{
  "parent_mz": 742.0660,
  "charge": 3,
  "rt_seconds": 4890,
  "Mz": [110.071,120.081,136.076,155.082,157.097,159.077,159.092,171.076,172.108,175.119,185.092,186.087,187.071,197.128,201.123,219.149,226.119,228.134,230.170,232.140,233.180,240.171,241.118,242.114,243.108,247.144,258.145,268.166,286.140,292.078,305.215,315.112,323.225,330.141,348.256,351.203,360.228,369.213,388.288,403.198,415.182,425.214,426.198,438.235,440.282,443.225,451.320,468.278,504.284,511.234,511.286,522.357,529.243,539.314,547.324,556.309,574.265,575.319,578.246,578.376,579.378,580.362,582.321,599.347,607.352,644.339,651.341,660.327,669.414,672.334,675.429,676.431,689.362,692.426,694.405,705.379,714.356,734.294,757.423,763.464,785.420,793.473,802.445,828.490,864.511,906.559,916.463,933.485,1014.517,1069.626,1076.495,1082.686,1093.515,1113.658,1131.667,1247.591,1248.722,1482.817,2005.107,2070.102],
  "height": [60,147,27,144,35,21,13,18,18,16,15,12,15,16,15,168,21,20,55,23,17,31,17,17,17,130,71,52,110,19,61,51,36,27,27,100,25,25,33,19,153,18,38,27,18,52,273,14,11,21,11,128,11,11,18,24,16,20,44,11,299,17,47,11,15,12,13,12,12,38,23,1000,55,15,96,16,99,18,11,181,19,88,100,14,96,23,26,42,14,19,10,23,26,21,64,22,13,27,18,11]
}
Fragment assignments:
451.32  y1 +K(+304.21)
522.36  y2 +A
579.38  y3 +G
676.43  y4 +P
763.46  y5 +S
864.51  y6 +T
1131.67  y9 +PGL
247.14  b2 +FV
360.23  b3 +L
504.28  b5 +SG
575.32  b6 +A
689.36  b7 +N
802.45  b8 +I
933.49  b9 +M
1093.52  b10 +C(+57.02)
1247.59  b12 +PG
1113.66  y9-H2O
672.33  b7-NH3
785.42  b8-NH3
916.46  b9-NH3
1076.50  b10-NH3
219.15  a2
547.32  a6
155.08  int. PG
157.10  int. SP-CO
185.09  int. SP
186.09  int. AN
201.12  int. LS
226.12  int. PGA
228.13  int. NI
242.11  int. SPG
243.11  int. GAN
258.15  int. LSG
268.17  int. PGL
286.14  int. TSP
292.08  int. MC(+57.02)
315.11  int. C(+57.02)PG
330.14  int. SGAN
369.21  int. PGLT
120.08  imm F
305.22  whole tag
Possible identities:
#1 FVLSGANIMC(+57.02)PGLTSPGAK(+304.21), probability 0.99
Monoisotopic mass: 2223.1716 Da
Intensity explained: 68%
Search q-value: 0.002
From protein: Malignant T-cell-amplified sequence 1 (Mcts1, Q4G009)
Residues: 105-123
Organism: Rattus norvegicus
Observed mass: 2223.176 Da

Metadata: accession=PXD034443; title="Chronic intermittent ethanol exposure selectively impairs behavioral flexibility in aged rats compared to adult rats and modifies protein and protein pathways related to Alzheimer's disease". This sample is of Rattus norvegicus origin. Experimental condition: material: hippocampus; time: young adult (8 weeks old at start); tmt mix: ethanol gavage and water gavage rats; fraction: 15. The proteins had been digested by trypsin. Spectrometer: Q Exactive HF.